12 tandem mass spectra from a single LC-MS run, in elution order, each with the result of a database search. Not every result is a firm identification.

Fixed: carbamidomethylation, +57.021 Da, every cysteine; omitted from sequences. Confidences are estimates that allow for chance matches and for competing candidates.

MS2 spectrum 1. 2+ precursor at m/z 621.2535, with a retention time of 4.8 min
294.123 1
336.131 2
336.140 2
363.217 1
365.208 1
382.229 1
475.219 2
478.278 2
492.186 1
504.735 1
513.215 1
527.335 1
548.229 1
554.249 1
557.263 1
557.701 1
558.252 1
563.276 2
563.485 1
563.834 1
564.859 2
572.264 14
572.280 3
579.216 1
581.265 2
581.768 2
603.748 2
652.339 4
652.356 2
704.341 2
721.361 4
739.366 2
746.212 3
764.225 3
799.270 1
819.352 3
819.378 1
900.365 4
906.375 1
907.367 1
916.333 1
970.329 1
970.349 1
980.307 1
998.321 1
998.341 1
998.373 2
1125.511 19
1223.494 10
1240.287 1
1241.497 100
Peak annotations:
- b3, 336.131
- y3-H2O, 363.217
- y4, 478.278
- b5-H3PO4, 492.186
- y9-H2O^2, 513.215
- prec-H3PO4^2, 572.264
- b6-H3PO4, 579.216
- y6, 652.339
- y7-H3PO4, 721.361
- b7-H2O, 746.212
- b7, 764.225
- y7, 819.352
- b9-H3PO4, 900.365
- y8, 906.375
- a9, 970.349
- b9, 998.341
- prec, 1241.497
Peptide: [-17.0265]-QSHSS[+79.9663]SSPHPK
Conf.: 0.50
Other contenders: [-17.0265]-QSHS[+79.9663]SSSPHPK - 0.45
Same sequence; the site is what is uncertain.
Protein: Serine/arginine repetitive matrix protein 2 (SRRM2, Q9UQ35); Protein positions: 833-843

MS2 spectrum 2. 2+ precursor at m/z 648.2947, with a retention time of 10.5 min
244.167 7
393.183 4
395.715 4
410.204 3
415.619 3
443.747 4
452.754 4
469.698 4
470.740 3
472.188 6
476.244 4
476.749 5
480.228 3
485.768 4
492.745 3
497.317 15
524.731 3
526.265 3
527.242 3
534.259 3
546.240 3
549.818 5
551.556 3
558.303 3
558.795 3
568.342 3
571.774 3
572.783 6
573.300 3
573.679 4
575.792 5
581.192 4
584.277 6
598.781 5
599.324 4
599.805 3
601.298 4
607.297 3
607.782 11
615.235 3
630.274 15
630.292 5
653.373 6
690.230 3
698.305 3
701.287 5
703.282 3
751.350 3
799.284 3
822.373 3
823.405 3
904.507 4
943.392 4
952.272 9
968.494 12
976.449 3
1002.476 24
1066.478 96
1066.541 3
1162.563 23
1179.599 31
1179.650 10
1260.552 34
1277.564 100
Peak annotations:
- y2, 244.167
- b4-CH4SO, 410.204
- y4, 497.317
- y9-H2O^2, 524.731
- y10^2, 584.277
- b6-NH3, 615.235
- y6-H3PO4, 653.373
- b7-H3PO4, 701.287
- y6, 751.350
- b7, 799.284
- y7, 822.373
- y9-H3PO4, 968.494
- y9-CH4SO, 1002.476
- y9, 1066.478
Peptide: QTPM[+15.9949]ASS[+79.9663]PRPK
Conf.: 0.90
Other contenders: QTPM[+15.9949]AS[+79.9663]SPRPK - 0.05
Same sequence; the site is what is uncertain.
Calculated mass: 1294.5741 Da; Precursor mass error: +0.6 ppm; Protein: Heterochromatin protein 1-binding protein 3 (HP1BP3, Q5SSJ5); Protein positions: 150-160; Residues whose order the peaks leave open: P3-M4, S6-S7, P8-R9, P10-K11

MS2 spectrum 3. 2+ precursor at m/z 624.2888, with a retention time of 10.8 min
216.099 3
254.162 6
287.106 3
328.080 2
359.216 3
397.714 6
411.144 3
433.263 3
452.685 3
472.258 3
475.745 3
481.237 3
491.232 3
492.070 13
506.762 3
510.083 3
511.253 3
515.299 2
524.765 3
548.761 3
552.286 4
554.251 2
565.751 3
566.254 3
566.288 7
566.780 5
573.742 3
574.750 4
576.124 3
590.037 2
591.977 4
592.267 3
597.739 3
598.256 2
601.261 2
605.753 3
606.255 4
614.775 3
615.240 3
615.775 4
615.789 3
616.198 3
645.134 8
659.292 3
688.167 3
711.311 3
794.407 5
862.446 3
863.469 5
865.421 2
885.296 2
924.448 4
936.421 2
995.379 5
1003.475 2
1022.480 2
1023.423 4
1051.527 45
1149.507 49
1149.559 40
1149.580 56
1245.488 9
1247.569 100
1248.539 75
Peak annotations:
- y11-H3PO4^2, 511.253
- prec-NH3^2, 615.775
- y10-H3PO4, 924.448
- b11-H3PO4, 1003.475
- prec, 1247.569
Peptide: KPGPSGPSES[+79.9663]PK
Conf.: 0.40
Other contenders: KPGPS[+79.9663]GPSESPK - 0.25; KPGPSGPS[+79.9663]ESPK - 0.25
Same sequence; the site is what is uncertain.
Protein: Chromosome alignment-maintaining phosphoprotein 1 (CHAMP1, Q96JM3); Protein positions: 498-509

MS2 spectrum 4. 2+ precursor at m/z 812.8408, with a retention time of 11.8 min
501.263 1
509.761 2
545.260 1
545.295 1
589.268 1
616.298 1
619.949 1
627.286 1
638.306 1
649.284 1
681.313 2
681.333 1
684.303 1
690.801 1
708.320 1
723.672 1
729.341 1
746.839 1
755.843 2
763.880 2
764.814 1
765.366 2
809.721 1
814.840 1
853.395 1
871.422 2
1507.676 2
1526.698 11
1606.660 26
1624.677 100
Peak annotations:
- y5, 545.260
- y6, 616.298
- b14-H3PO4^2, 690.801
- y9-H2O, 853.395
- y9, 871.422
- prec, 1624.677
Peptide: EEAKES[+79.9663]PSAAGPEDK
Conf.: 0.85
Other contenders: other - 0.15
Calculated mass: 1623.6665 Da; Precursor mass error: +0.3 ppm; Protein: MAP7 domain-containing protein 1 (MAP7D1, Q3KQU3); Protein positions: 512-526; Residues whose order the peaks leave open: E1-S6, P7-A9, G11-K15

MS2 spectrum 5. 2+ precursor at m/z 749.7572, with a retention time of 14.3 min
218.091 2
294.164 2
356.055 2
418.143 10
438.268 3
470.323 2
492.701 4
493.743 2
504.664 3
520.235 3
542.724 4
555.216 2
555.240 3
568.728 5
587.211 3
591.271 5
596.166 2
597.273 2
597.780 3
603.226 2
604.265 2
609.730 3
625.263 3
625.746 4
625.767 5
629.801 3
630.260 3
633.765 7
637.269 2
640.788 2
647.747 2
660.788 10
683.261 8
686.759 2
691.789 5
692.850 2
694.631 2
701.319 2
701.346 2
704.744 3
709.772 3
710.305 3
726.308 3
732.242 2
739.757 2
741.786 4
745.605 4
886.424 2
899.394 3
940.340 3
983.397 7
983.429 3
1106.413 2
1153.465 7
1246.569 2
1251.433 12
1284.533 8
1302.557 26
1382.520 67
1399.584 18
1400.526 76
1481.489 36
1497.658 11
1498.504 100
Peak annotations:
- b4-H3PO4, 418.143
- y8-H3PO4^2, 493.743
- y8^2, 542.724
- y5, 726.308
- y7, 983.397
- y9-H3PO4, 1153.465
- y9, 1251.433
- prec, 1498.504
Peptide: CSS[+79.9663]TPCS[+79.9663]PMRR
Conf.: 0.70
Other contenders: CS[+79.9663]STPCS[+79.9663]PMRR - 0.15; other - 0.15
Same sequence; the site is what is uncertain.
Protein: Macrophage immunometabolism regulator (MACIR, Q96GV9); Protein positions: 36-46

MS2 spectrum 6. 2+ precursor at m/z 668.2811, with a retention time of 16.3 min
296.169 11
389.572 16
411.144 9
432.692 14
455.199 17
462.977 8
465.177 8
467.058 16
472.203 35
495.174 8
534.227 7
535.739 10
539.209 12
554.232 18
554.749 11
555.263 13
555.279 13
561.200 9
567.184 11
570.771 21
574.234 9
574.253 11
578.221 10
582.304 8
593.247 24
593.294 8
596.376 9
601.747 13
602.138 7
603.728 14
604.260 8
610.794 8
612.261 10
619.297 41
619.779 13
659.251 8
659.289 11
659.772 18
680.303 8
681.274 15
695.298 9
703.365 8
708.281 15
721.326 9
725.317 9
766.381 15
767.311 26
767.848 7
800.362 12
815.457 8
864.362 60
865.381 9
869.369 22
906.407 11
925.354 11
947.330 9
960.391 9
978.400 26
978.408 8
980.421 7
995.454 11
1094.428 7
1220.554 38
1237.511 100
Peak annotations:
- y8^2, 432.692
- b4, 472.203
- y6-H3PO4, 582.304
- y5, 593.247
- prec-H3PO4^2, 619.297
- prec-H2O^2, 659.289
- prec-NH3^2, 659.772
- b7-H2O, 725.317
- y8-H3PO4, 766.381
- y7, 767.311
- y8, 864.362
- b9-H3PO4, 869.369
- y9-H2O, 960.391
- y9, 978.408
- y10-H3PO4, 995.454
Peptide: LEDNPSSGS[+79.9663]PPR
Conf.: 0.98
Other contenders: nothing close
Calculated mass: 1334.5504 Da; Precursor mass error: -2.0 ppm; Protein: CTD small phosphatase-like protein 2 (CTDSPL2, Q05D32); Protein positions: 126-137; Residues whose order the peaks leave open: L1-D3, G8-R12

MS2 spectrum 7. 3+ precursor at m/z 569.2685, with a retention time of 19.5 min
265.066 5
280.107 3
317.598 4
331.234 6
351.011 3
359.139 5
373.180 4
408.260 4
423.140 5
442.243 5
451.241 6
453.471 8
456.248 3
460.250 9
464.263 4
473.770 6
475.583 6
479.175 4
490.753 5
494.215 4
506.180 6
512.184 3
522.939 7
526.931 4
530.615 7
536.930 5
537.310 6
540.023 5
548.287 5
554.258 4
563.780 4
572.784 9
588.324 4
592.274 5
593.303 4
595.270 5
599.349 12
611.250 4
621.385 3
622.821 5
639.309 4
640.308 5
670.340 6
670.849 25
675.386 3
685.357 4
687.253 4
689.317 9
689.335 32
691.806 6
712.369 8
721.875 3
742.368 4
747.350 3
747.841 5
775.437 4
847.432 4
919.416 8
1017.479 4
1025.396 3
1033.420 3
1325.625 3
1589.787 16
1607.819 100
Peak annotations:
- int. PCT, 359.139
- int. KPTE, 456.248
- b9-H3PO4^2, 460.250
- y10-H2O^2, 563.780
- y10^2, 572.784
- y5, 592.274
- b12-H3PO4^2, 639.309
- y12^2, 670.849
- y6, 689.335
- y13-H3PO4^2, 712.369
- y8, 919.416
- b9, 1017.479
Peptide: SPT[+79.9663]PVKPTEPCTPSK
Conf.: 0.90
Other contenders: S[+79.9663]PTPVKPTEPCTPSK - 0.10
Same sequence; the site is what is uncertain.
Calculated mass: 1704.7794 Da; Precursor mass error: +2.5 ppm; Protein: BCL-6 corepressor-like protein 1 (BCORL1, Q5H9F3); Protein positions: 1450-1464; Residues whose order the peaks leave open: S1-T3, P4-V5, K6-P7, T8-E9, C11-K15

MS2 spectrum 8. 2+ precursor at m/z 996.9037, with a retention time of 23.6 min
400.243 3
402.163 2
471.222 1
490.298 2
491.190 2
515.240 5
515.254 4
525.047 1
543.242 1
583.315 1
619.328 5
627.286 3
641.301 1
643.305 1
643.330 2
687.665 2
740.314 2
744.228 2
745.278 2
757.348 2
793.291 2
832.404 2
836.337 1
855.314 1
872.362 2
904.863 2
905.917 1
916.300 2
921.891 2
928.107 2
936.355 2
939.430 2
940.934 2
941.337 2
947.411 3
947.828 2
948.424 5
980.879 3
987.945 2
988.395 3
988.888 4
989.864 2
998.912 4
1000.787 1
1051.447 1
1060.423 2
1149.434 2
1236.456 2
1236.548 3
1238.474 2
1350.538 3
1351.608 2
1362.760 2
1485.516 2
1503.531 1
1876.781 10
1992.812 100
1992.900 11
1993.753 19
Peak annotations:
- b4, 402.163
- b5, 515.240
- y5, 619.328
- b6, 643.305
- b7-NH3, 740.314
- b7, 757.348
- prec-NH3^2, 988.395
- prec-NH3^2 isotope, 988.888
- y9-H3PO4, 1051.447
- b10-H3PO4, 1060.423
- y9, 1149.434
- y10, 1236.456
- y11, 1350.538
- b13-H2O, 1485.516
- b13, 1503.531
- prec, 1992.812
Peptide: NATDLQNSS[+79.9663]M[+15.9949]SEEELTK
Conf.: 0.55
Other contenders: NATDLQNSSM[+15.9949]S[+79.9663]EEELTK - 0.30; other - 0.15
Same sequence; the site is what is uncertain.
Protein: Peroxisomal biogenesis factor 19 (PEX19, P40855); Protein positions: 139-155

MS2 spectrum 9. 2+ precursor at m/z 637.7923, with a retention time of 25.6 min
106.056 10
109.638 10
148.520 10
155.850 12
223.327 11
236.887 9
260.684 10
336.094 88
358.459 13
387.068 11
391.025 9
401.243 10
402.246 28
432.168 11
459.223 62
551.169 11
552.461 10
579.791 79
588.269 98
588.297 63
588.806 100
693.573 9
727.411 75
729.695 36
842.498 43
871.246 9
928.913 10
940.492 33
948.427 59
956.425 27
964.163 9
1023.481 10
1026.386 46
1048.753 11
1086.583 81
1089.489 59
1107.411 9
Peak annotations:
- b3, 336.094
- y3, 402.246
- prec-H3PO4^2, 588.806
- y6, 727.411
Peptide: APS[+79.9663]PDPDLVQR
Conf.: 0.90
Other contenders: nothing close
Calculated mass: 1273.5704 Da; Precursor mass error: -0.3 ppm; Protein: Autism susceptibility gene 2 protein (AUTS2, Q8WXX7); Protein positions: 317-327; Residues whose order the peaks leave open: A1-S3, P4-D5, P6-L8, V9-R11

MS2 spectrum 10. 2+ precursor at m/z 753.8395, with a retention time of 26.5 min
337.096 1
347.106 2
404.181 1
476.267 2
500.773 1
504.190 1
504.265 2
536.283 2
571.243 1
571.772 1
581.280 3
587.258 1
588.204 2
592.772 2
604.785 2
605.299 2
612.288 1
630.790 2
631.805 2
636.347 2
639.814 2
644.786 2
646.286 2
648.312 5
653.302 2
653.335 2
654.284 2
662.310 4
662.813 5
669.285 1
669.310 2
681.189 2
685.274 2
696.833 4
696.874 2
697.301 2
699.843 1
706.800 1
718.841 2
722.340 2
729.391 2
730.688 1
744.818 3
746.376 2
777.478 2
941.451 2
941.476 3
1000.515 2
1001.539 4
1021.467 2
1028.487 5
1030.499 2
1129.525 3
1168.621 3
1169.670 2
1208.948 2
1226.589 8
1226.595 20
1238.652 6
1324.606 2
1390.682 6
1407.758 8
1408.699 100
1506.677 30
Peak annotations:
- y4, 476.267
- y11-H2O^2, 604.785
- y12-H3PO4^2, 648.312
- y12^2, 697.301
- y8, 941.451
- y9, 1028.487
- y10, 1129.525
- y11, 1226.589
Peptide: LS[+79.9663]PTSNTSYSLEK
Conf.: 0.90
Other contenders: nothing close
Calculated mass: 1505.6651 Da; Precursor mass error: -0.4 ppm; Protein: Zinc finger protein 507 (ZNF507, Q8TCN5); Protein positions: 883-895; Residues whose order the peaks leave open: N6-Y9, S10-K13

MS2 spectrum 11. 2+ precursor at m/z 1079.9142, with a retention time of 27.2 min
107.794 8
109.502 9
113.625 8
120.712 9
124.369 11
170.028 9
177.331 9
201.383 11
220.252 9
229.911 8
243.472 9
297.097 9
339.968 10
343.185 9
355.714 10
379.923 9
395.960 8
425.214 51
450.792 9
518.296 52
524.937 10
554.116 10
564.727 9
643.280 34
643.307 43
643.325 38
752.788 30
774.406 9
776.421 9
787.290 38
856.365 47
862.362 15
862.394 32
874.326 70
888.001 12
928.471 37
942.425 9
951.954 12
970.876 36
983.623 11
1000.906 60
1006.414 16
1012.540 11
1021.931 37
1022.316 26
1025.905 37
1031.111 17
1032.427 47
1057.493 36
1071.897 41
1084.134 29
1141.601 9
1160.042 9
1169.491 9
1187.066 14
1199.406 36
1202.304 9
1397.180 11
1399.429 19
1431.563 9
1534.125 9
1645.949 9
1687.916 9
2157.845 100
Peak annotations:
- b6, 643.280
- y7, 787.290
- y8, 874.326
- b9-H2O, 942.425
- y18^2, 970.876
- y11, 1199.406
Peptide: SMNPNVSMVS[+79.9663]SASSSPSSS[+79.9663]R
Conf.: 0.15
Other contenders: SMNPNVSMVS[+79.9663]SASSSPS[+79.9663]SSR - 0.10; SMNPNVSMVS[+79.9663]SASSSPSS[+79.9663]SR - 0.10; SMNPNVSMVS[+79.9663]SASSS[+79.9663]PSSSR - 0.10; other - 0.55
Same sequence; the site is what is uncertain.

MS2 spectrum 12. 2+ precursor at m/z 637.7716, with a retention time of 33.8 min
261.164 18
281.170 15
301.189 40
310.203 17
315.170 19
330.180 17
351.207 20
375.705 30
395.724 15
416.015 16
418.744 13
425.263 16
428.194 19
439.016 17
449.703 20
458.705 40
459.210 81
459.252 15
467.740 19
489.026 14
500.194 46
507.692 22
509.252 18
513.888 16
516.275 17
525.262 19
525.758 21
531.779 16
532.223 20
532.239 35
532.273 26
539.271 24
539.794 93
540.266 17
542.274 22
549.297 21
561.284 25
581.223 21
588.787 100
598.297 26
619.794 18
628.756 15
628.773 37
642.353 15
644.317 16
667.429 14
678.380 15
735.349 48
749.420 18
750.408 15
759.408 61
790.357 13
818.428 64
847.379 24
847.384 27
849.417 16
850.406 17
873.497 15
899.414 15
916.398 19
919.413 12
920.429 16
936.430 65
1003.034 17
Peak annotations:
- b2, 261.164
- b3-H3PO4, 330.180
- y8-H3PO4^2, 458.705
- y4, 500.194
- y8^2, 507.692
- y9-H3PO4^2, 532.239
- y5-H3PO4, 539.271
- y9^2, 581.223
- prec-H3PO4^2, 588.787
- prec-H2O^2, 628.773
- y7, 847.384
- y8-H3PO4, 916.398
Peptide: LFS[+79.9663]PLHS[+79.9663]GTR
Conf.: 0.75
Other contenders: LFS[+79.9663]PLHSGT[+79.9663]R - 0.25
Same sequence; the site is what is uncertain.
Protein: Histone-lysine N-methyltransferase 2A (KMT2A, Q03164); Protein positions: 678-687

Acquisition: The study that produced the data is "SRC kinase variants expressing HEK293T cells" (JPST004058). The sample was taken from Homo sapiens. Sample conditions: strain: HEK293T; material: cell lysate; extract: TiO2 phosphopeptide enrichment; genotype: GFP only (control). Cleavage enzyme: trypsin.